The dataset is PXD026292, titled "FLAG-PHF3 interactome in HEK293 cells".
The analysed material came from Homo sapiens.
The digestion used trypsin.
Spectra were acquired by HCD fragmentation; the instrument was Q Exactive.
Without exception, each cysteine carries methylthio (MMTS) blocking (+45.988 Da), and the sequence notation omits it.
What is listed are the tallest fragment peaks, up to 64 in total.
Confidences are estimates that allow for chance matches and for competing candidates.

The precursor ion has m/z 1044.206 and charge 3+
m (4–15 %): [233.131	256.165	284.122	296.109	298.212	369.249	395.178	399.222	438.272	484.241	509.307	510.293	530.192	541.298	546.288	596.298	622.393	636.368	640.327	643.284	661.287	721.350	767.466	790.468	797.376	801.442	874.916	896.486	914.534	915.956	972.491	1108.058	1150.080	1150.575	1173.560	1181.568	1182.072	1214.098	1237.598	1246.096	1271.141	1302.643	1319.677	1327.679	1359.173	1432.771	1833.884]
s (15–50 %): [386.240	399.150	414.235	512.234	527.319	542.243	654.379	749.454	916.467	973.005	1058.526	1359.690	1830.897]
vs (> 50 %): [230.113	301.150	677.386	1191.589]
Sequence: TQAILLEM(ox)VGDLPDADIKPPENVLFVCK
Estimated probability: 0.99
Other contenders: none in contention
Elemental formula: C139H228N32O43S3; Calculated monoisotopic mass: 3129.5800 Da; Explained intensity: 69%; Backbone bonds with an ion: 16 of 27; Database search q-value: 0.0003; Observed mass: 3129.596 Da; Order not fixed by the main ion series: T1-Q2, G10-D11, P13-D16, P19-L24, C27-K28
Fragment assignments:
mz,ion
230.113,b2
284.122,b3-NH3
296.109,y2
298.212,int(AIL)
301.150,b3
386.240,a4
395.178,y3
399.150,int(PDAD)
414.235,b4
509.307,b5-H2O
510.293,b5-NH3
512.234,int(PDADI)
527.319,b5
542.243,y4
596.298,y10++
622.393,b6-H2O
640.327,int(PDADIK)
915.956,y16++
916.467,b8
972.491,y17++
1058.526,y19++
1108.058,y20++
1173.560,y10-H2O
1181.568,y21++
1182.072,y21++ isotope
1191.589,y10
1214.098,y22-CH4SO++
1237.598,y22-NH3++
1246.096,y22++
1302.643,y23++
1319.677,y11
1359.173,y24++
1359.690,b25-H2O++
1432.771,y12
1830.897,y16